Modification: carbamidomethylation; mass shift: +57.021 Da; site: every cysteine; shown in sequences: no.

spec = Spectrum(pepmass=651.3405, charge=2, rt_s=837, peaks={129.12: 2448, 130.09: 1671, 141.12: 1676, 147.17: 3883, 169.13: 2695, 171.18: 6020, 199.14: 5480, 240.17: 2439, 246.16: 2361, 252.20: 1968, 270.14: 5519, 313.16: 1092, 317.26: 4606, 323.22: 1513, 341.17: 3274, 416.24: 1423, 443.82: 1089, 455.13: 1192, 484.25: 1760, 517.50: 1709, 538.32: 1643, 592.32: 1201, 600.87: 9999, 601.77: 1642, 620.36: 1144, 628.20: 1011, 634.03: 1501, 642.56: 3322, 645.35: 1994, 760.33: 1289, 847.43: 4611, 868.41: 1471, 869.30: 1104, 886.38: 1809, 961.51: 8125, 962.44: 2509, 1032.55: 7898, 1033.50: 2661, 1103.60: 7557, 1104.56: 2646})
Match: TPAANSDQTVAVK (confidence 0.99)
Mods: none
Elemental formula: C54H92N16O21
Theoretical neutral mass: 1300.6623 Da
Intensity explained: 83%
Protein match: Brain abundant membrane attached signal protein 1 (BASP1, A0A8D0PSH7)
Location: 215-227
Taxon: Sus scrofa
Precursor neutral mass: 1300.666 Da
Cleavage: one end was not made by the enzyme
Fragment assignments:
129.12,y1-H2O
147.17,y1
171.18,a2
199.14,b2
246.16,y2
252.20,b3-H2O
270.14,b3
313.16,a4
317.26,y3
323.22,b4-H2O
341.17,b4
416.24,y4
455.13,b5
517.50,y5
600.87,y12^2
642.56,parent-H2O^2
645.35,y6
760.33,y7
847.43,y8
868.41,b9-H2O
886.38,b9
961.51,y9
962.44,y9 13C
1032.55,y10
1033.50,y10 13C
1103.60,y11
1104.56,y11 13C

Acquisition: Organism of origin: Sus scrofa domesticus. The study asks which proteins in seminal plasma extracellular vesicles relate to sperm motility in boars. Eight Duroc boars were split into high and low sperm motility groups (four each), and vesicle proteomes were compared by label-free LC-MS/MS alongside whole-transcriptome sequencing. Sample conditions: strain: Duroc; material: seminal plasma extracellular vesicles; method: nano-LC C18, Orbitrap Fusion Lumos, positive mode, data-dependent acquisition. Peptides were produced with trypsin as the protease. Fragmentation mode: HCD. Fragment tolerance: 0.5 m/z.